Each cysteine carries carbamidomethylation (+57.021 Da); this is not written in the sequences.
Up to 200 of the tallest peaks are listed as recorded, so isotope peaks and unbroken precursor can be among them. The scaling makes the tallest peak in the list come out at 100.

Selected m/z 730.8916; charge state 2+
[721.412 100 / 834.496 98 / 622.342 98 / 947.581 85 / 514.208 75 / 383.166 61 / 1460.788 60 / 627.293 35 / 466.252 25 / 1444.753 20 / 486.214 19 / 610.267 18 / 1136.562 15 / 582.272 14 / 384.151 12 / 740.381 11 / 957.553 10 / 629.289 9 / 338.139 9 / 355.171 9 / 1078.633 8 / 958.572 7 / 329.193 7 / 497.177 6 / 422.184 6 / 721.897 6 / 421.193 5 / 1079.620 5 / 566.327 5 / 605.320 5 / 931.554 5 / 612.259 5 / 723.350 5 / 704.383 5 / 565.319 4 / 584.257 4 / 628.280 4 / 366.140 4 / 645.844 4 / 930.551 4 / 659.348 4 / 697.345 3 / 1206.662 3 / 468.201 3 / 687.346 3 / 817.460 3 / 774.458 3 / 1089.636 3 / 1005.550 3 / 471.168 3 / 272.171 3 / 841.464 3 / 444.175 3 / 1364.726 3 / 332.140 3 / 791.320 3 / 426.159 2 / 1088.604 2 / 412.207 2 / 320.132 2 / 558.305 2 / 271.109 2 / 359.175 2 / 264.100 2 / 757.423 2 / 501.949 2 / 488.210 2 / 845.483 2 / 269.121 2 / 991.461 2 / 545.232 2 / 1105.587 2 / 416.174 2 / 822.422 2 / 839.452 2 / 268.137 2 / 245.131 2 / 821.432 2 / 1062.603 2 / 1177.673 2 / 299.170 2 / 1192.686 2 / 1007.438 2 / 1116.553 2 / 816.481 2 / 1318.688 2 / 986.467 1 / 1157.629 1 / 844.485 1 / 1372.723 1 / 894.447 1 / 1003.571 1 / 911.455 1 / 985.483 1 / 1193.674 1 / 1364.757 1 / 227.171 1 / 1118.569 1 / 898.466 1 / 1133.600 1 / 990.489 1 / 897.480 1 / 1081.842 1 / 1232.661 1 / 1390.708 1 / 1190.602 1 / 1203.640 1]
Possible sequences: unassigned
Precursor neutral mass: 1459.769 Da

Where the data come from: Biological source: Homo sapiens. The proteins were cleaved with trypsin. Measured on timsTOF Pro. Peaks come from MaxQuant's processed lists, in which most multiply charged fragments are given as 1+.